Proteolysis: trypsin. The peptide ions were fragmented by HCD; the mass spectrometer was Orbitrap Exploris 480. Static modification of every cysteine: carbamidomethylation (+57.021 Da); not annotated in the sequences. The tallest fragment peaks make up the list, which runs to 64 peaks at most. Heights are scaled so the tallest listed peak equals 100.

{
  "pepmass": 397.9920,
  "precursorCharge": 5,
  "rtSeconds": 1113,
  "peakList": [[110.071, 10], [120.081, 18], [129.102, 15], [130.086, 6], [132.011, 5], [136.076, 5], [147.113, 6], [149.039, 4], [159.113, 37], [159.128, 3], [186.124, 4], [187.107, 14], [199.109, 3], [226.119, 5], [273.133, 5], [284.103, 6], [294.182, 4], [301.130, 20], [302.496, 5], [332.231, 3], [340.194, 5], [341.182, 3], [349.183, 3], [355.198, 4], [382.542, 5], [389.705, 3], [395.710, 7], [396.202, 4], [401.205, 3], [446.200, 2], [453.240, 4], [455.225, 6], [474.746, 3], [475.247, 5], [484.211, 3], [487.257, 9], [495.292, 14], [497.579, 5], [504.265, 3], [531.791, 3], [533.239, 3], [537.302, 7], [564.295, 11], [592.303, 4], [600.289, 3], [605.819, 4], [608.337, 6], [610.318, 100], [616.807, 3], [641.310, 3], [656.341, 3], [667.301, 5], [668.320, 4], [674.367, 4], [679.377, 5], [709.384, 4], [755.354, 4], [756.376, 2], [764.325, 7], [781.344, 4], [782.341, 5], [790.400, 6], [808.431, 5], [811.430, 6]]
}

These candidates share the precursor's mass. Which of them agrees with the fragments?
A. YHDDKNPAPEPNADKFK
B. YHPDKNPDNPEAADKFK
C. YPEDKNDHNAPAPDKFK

Chosen: B (YHPDKNPDNPEAADKFK).

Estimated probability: 0.99
Peak assignments:
147.113	y1+
294.182	y2+
537.302	y4+
608.337	y5+
679.377	y6+
340.194	y6++
808.431	y7+
453.240	y8++
302.496	y8+++
301.130	b2+
641.310	b5+
755.354	b6+
484.211	b8++
129.102	y1-H2O+
130.086	y1-NH3+
790.400	y7-H2O+
395.710	y7-H2O++
396.202	y7-NH3++
273.133	a2+
341.182	PDK internal
455.225	PDKN internal
667.301	PDKNPD internal
110.071	Imm-H
120.081	Imm-F
136.076	Imm-Y